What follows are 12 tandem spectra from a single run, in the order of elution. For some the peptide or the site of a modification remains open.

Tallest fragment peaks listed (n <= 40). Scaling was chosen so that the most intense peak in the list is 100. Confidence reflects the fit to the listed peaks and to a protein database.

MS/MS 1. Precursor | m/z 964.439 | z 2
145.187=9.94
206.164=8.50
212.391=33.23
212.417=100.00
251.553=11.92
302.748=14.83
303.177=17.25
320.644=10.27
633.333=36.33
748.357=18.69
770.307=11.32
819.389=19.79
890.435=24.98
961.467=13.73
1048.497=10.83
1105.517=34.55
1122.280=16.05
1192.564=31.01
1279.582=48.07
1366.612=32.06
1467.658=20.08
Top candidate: TSGTNTSSSGSAAADGSSVAGR
Assignment confidence: very strong, 99%
Other possibilities: none found
Modified residues: none; Theoretical neutral mass: 1926.8515 Da; Protein's organism: Chlamydomonas reinhardtii
Ion assignments: y3 at 303.177, y7 at 633.333, y8 at 748.357, y9 at 819.389, y10 at 890.435, y11 at 961.467, y12 at 1048.497, y13 at 1105.517, y14 at 1192.564, y15 at 1279.582, y16 at 1366.612, y17 at 1467.658

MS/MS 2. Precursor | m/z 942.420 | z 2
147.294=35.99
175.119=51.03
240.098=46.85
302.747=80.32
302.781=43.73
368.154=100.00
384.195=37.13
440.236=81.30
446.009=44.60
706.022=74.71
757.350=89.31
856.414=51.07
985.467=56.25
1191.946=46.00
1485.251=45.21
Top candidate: [Gln->pyro-Glu]-QQQQQQM[Oxidation]EVSTEGAHR
Assignment confidence: strong, 90%
Other possibilities: none found
Modified residues: cyclisation to pyroglutamate on the N-terminus and oxidation on M7; Theoretical neutral mass: 1882.8228 Da
Ion assignments: y1 at 175.119, b2 at 240.098, b3 at 368.154, y4 at 440.236, y7 at 757.350, y8 at 856.414, y9 at 985.467

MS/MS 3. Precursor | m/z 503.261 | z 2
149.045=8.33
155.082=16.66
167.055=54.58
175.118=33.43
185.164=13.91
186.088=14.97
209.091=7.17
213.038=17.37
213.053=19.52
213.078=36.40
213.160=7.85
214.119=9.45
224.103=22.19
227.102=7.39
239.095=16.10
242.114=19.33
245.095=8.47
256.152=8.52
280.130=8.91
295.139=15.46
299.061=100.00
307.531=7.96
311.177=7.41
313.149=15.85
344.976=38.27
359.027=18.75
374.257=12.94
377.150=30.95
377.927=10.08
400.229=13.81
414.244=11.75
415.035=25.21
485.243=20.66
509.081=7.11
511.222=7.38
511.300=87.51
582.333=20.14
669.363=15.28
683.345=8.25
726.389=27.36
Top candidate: [Gln->pyro-Glu]-QAPGSAPPAAR
Assignment confidence: strong, 90%
Other possibilities: none found
Modified residues: cyclisation to pyroglutamate on the N-terminus; Theoretical neutral mass: 1004.5039 Da; Protein's organism: Chlamydomonas reinhardtii
Ion assignments: a2 at 155.082, y1 at 175.118, int. PGS-H2O at 224.103, int. PGS at 242.114, y5(2+) at 256.152, b3 at 280.130, int. APGS at 313.149, y4 at 414.244, y5 at 511.300, y6 at 582.333, y7 at 669.363, y8 at 726.389

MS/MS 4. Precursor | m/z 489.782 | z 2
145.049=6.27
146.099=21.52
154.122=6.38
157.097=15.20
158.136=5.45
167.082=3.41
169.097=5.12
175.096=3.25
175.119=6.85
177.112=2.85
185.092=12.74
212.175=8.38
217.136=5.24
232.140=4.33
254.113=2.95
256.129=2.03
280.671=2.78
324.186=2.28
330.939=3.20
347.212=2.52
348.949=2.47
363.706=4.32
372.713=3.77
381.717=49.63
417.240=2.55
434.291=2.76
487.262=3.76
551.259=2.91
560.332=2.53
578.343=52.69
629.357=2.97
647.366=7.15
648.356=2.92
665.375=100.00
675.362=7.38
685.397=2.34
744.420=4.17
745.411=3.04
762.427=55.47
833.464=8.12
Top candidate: unidentified

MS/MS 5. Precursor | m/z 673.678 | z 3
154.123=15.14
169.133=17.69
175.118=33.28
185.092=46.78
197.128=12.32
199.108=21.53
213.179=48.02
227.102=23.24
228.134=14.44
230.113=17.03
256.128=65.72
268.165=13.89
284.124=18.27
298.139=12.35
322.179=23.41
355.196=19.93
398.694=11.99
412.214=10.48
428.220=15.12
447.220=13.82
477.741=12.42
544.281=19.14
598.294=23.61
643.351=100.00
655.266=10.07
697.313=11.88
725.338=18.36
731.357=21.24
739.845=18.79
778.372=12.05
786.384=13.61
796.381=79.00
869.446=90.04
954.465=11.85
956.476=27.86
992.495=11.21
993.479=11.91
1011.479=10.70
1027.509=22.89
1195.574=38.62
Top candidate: VPSGSAPEAPVASPEPTAAQR
Assignment confidence: strong, 90%
Other possibilities: none found
Modified residues: none; Theoretical neutral mass: 2018.0069 Da; Protein's organism: Chlamydomonas reinhardtii
Ion assignments: a2 at 169.133, y1 at 175.118, int. PS at 185.092, b2 at 197.128, int. PT at 199.108, int. PE at 227.102, int. SAP at 256.128, int. APV at 268.165, int. APE at 298.139, y6(2+) at 322.179, int. PVAS at 355.196, y6 at 643.351, b8 at 725.338, b9-H2O at 778.372, b9 at 796.381, y8 at 869.446, y9 at 956.476, b11 at 992.495, y10 at 1027.509

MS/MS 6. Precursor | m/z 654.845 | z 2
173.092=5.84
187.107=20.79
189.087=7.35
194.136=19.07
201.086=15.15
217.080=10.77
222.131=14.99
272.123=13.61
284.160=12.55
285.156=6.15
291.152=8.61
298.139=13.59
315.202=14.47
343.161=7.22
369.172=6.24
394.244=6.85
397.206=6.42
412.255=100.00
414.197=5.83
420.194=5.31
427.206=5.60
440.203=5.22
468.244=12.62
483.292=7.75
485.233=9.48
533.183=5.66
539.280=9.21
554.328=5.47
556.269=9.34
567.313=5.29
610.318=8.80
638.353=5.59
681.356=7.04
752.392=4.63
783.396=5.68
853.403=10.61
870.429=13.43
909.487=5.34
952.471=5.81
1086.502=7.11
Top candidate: AEAAAAAPEAVAVAP
Assignment confidence: very strong, 98%
Other possibilities: none found
Modified residues: none; Theoretical neutral mass: 1307.6721 Da
Ion assignments: a2 at 173.092, y2 at 187.107, b2 at 201.086, b3 at 272.123, int. AAAA at 285.156, int. APE at 298.139, b4 at 343.161, int. PEAV at 397.206, b5 at 414.197, int. PEAVA at 468.244, b6 at 485.233, b7 at 556.269, int. PEAVAV at 567.313, y7-H2O at 638.353, b10 at 853.403, b11 at 952.471

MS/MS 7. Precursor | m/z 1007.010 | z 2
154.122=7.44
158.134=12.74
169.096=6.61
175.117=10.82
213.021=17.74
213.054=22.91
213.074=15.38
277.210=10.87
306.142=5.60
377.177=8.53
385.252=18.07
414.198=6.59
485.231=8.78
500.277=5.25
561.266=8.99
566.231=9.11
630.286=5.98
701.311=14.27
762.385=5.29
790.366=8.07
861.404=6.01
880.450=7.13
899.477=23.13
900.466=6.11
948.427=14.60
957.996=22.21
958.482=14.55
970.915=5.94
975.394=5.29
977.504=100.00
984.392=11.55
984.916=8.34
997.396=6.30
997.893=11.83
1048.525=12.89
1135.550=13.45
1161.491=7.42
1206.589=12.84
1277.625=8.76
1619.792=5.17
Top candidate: QPPAPSSAAASAPPPADDPLR
Assignment confidence: strong, 90%
Other possibilities: none found
Modified residues: none; Theoretical neutral mass: 2011.9963 Da; Protein's organism: Chlamydomonas reinhardtii
Ion assignments: int. PA at 169.096, y1 at 175.117, b3-NH3 at 306.142, b4-NH3 at 377.177, y3 at 385.252, int. PSSAAA at 485.231, y4 at 500.277, b6-NH3 at 561.266, b9-NH3 at 790.366, b10-NH3 at 861.404, y8 at 880.450, b11-NH3 at 948.427, y9 at 977.504, y10 at 1048.525, y11 at 1135.550, y12 at 1206.589, y13 at 1277.625, y17 at 1619.792

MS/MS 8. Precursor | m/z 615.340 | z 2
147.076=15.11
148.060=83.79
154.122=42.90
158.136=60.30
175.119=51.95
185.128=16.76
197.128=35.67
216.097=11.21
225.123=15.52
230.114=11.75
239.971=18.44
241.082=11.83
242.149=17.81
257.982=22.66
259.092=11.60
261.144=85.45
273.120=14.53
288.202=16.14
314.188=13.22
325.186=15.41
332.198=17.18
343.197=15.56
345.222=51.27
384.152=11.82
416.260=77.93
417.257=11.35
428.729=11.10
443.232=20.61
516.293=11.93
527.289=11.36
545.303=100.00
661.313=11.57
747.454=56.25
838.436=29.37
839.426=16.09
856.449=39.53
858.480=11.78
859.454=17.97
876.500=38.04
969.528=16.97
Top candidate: LAGTLQSQGLLE
Assignment confidence: strong, 95%
Other possibilities: none found
Modified residues: none; Theoretical neutral mass: 1228.6663 Da; Protein's organism: Chlamydomonas reinhardtii
Ion assignments: y1 at 148.060, b2 at 185.128, int. AGT at 230.114, b3 at 242.149, y2 at 261.144, int. SQG at 273.120, b4-H2O at 325.186, b4 at 343.197, b9-H2O at 838.436, b9-NH3 at 839.426, b9 at 856.449, b10 at 969.528

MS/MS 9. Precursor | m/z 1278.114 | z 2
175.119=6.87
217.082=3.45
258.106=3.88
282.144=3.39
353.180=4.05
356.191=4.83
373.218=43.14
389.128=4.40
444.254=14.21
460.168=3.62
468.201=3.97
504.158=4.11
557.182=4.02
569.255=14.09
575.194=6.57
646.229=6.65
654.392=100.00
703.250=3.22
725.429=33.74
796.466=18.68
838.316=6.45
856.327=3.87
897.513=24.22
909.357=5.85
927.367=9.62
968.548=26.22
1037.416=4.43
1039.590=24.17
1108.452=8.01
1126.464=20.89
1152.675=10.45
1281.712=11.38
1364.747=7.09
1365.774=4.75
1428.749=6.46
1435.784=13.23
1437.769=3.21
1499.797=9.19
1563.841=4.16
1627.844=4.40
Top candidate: QVAADTGDDAQAMELAATAAPLAPTR
Assignment confidence: strong, 90%
Other possibilities: none found
Modified residues: none; Theoretical neutral mass: 2554.2333 Da; Protein's organism: Chlamydomonas reinhardtii
Ion assignments: y1 at 175.119, int. DT at 217.082, int. AAD at 258.106, b3-NH3 at 282.144, b4-NH3 at 353.180, y3-NH3 at 356.191, y3 at 373.218, int. DTGD at 389.128, y4 at 444.254, b6-NH3 at 569.255, y6 at 654.392, y7 at 725.429, y8 at 796.466, b9-NH3 at 856.327, y9 at 897.513, b10-NH3 at 927.367, y10 at 968.548, y11 at 1039.590, b12-NH3 at 1126.464, y12 at 1152.675, y13 at 1281.712

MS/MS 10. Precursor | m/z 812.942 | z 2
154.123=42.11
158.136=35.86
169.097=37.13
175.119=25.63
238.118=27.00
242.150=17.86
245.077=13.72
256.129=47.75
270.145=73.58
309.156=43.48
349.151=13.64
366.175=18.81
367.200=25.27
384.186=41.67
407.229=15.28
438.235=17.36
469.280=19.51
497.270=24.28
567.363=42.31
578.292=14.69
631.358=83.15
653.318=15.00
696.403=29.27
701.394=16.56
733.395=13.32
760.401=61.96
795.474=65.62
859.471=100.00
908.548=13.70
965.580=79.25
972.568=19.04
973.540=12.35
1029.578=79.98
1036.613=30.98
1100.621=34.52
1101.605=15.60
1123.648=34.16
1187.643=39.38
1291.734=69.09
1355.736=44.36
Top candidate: [Gln->pyro-Glu]-QAIAASALNRVEDKR
Assignment confidence: moderate, 70%
Other possibilities: none found
Ion assignments: y1 at 175.119, b4 at 367.200, b5 at 438.235, b7-H2O at 578.292, b13-NH3(2+) at 653.318, y8 at 1029.578, y9 at 1100.621, y10 at 1187.643

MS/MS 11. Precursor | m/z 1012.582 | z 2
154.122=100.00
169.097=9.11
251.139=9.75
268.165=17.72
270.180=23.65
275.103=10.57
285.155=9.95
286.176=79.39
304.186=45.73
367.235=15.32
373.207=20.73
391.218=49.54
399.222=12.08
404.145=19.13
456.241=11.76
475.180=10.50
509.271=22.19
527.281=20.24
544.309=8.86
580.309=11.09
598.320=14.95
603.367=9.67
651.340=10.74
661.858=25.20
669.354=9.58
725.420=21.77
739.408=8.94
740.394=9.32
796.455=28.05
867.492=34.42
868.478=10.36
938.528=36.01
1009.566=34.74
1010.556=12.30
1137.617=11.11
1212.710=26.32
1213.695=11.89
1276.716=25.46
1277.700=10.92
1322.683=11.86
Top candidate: unknown

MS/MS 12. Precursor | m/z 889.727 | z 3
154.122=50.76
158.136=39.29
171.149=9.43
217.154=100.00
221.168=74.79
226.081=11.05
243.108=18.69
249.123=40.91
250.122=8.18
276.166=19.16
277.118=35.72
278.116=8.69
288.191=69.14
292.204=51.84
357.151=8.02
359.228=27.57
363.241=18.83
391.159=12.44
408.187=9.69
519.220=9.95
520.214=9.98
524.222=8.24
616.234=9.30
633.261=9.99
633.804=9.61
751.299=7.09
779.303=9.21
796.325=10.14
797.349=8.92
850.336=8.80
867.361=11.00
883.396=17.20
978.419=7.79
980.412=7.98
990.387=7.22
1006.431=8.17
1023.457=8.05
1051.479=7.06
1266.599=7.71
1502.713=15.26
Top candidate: no reliable match

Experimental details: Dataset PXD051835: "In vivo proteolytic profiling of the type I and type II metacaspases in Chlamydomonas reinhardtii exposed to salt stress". Origin (species): Chlamydomonas reinhardtii. Conditions of this sample: material: cells; extract: N-terminal peptides enriched by strong cation exchange; mix: wild type (light label) and metacaspase mutant (heavy label). Peptides were generated by digestion with trypsin. Instrument = Q Exactive HF; fragmentation = HCD.